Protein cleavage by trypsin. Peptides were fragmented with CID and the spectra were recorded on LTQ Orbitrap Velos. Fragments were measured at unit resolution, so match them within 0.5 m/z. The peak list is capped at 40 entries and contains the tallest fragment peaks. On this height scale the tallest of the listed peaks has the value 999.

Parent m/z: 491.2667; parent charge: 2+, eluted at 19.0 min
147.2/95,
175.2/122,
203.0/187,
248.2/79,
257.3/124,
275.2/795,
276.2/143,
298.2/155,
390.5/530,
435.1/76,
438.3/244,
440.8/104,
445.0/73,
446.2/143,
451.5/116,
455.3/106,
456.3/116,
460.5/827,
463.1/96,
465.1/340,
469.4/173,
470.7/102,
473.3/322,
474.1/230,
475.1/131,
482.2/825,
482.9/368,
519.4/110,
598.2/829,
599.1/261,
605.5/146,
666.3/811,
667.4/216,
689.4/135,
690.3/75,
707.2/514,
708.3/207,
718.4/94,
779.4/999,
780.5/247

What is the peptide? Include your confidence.
TTIFEDKK (0.99)

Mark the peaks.
147.2 y1
175.2 a2
203.0 b2
275.2 y2
298.2 b3-H2O
390.5 y6++
440.8 y7++
463.1 b4
482.2 p-H2O++
519.4 y4
666.3 y5
667.4 y5 M+1
689.4 b6-H2O
779.4 y6
780.5 y6 M+1

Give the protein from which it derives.
Peptidase M20 dimerisation domain-containing protein (BN1708_000629, A0A0G4LXS4), residues 197 to 204 (not unique: other genes encoding it, 3).